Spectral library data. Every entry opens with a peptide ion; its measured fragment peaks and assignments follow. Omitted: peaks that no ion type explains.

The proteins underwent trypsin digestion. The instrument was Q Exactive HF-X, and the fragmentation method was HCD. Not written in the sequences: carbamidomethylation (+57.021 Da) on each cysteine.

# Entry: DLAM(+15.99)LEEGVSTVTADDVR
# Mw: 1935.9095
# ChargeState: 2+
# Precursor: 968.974
Product m/z|Height (%)|annotation
175.122|13|y1
201.126|14|a2
219.083|22|AM(+15.99) internal
229.122|20|b2
233.134|15|M(+15.99)L-28 internal
261.129|20|M(+15.99)L internal
274.191|58|y2
300.160|46|b3
332.169|11|LAM(+15.99) internal
372.181|5|LEE internal
389.220|17|y3
390.174|9|M(+15.99)LE internal
429.191|6|b4-18
447.197|58|b4
461.212|9|AM(+15.99)LE internal
496.288|9|b5-64
504.249|13|y4
532.288|14|a5
560.285|25|b5
575.288|17|y5
625.328|10|b6-64
676.337|57|y6
689.325|15|b6
754.370|5|b7-64
775.405|18|y7
818.373|8|b7
875.395|9|b8
876.454|25|y8
910.462|7|b9-64
936.978|11|precursor-64^2
963.489|100|y9
974.466|14|b9
1062.555|20|y10
1119.580|72|y11
1230.609|8|y12-18
1248.624|51|y12
1377.669|44|y13
1490.755|23|y14
How sure: almost certain, 99%

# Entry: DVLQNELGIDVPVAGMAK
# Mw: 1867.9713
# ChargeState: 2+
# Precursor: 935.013
Product m/z|Height (%)|annotation
101.073|7|imm. Q
129.104|6|y1-18
147.115|8|y1
187.110|24|a2
197.132|5|VP internal
215.106|47|b2
218.153|11|y2
226.085|7|NE-18 internal
242.153|35|LQ internal
243.113|10|QN internal
244.096|10|NE internal
328.191|24|b3
339.170|5|NEL-18 internal
356.199|8|LQN internal
357.179|10|NEL internal
372.155|14|QNE internal
406.218|23|y4
456.250|14|b4
477.255|28|y5
485.242|14|LQNE internal
527.273|8|PVAGMA internal
553.270|8|b5-17
570.298|8|b5
673.380|100|y7
682.315|14|b6-17
699.341|26|b6
762.407|5|y15-18^2
762.911|6|y15-18^2 M+1
772.450|27|y8
795.403|7|b7-17
812.426|6|b7
852.422|8|b8-17
869.448|8|b8
887.478|51|y9
1000.565|19|y10
1057.586|84|y11
1170.673|40|y12
1299.722|11|y13
1413.758|19|y14
How sure: highly likely, 90%